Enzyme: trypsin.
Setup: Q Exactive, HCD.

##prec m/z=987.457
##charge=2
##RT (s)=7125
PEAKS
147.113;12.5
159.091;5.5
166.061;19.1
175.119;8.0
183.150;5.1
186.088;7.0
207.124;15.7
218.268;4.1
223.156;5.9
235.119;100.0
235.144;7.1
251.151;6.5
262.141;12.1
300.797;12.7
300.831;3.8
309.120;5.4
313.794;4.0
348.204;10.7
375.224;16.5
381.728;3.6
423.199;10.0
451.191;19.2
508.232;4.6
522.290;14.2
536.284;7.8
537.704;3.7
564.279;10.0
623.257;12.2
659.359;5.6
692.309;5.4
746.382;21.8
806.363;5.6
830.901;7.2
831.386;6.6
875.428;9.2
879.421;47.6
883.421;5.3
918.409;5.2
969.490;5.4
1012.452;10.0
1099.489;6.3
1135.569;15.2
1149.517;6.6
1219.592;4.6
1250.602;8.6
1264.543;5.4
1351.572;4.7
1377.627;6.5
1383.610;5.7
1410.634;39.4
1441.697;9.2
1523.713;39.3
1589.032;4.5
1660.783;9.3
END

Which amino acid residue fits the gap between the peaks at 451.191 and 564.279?
The difference is 113.088, which corresponds to leucine or isoleucine (L/I), residue mass 113.084.

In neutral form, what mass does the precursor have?
Evaluating 2 × (m/z − 1.00728) gives 1972.899 Da.

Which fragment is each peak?
235.119 → int. PH
879.421 → y14(2+)
1410.634 → y11
1523.713 → y12
746.382 → y6
451.191 → b4
375.224 → y3
207.124 → int. PH-28
1135.569 → y9
522.290 → y4
147.113 → y1
623.257 → int. PHLC(cam)D
262.141 → y2
348.204 → int. PHL
423.199 → a4
564.279 → b5
1660.783 → y13
875.428 → y7
1250.602 → y10
536.284 → a5
830.901 → y13(2+)
251.151 → int. HL
1099.489 → b9
223.156 → int. HL-28
659.359 → y5
508.232 → int. PHLC(cam)

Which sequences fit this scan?
TDPHLC(cam)DFLESHFLDK
Confidence: 99%

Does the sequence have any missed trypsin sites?
Missed cleavages: none.